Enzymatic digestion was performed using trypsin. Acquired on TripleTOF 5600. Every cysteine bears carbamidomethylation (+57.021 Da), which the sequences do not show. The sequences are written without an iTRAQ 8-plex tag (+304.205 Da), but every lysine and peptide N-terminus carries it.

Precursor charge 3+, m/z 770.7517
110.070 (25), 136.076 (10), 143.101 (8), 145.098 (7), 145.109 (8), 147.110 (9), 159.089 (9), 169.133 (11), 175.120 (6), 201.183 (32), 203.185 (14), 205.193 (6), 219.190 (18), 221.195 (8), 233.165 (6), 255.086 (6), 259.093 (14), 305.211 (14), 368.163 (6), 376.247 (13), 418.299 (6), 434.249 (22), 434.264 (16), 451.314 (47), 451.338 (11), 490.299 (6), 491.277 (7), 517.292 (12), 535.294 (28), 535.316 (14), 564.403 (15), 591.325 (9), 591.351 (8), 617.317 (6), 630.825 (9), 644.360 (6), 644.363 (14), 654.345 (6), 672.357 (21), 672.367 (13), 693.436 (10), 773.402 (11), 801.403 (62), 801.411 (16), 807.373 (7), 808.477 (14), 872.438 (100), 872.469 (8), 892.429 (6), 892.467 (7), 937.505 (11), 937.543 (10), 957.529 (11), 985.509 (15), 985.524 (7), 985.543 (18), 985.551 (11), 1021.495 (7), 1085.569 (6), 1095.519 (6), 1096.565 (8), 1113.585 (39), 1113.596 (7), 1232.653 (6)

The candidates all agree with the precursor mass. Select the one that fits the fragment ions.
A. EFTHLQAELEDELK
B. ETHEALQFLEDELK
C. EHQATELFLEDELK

B, ETHEALQFLEDELK. b and y ions that find a matching peak: 7 for A, 13 for B and 8 for C.

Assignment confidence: almost certain
Interpreted peaks: 110.070 [H immonium], 305.211 [intact tag], 434.249 [b1], 451.314 [y1], 517.292 [b2-H2O], 535.294 [b2], 564.403 [y2], 630.825 [b8++], 644.363 [a3], 654.345 [b3-H2O], 672.357 [b3], 693.436 [y3], 773.402 [a4], 801.403 [b4], 808.477 [y4], 872.438 [b5], 937.505 [y5], 957.529 [a6], 985.524 [b6], 1096.565 [b7-NH3], 1113.585 [b7]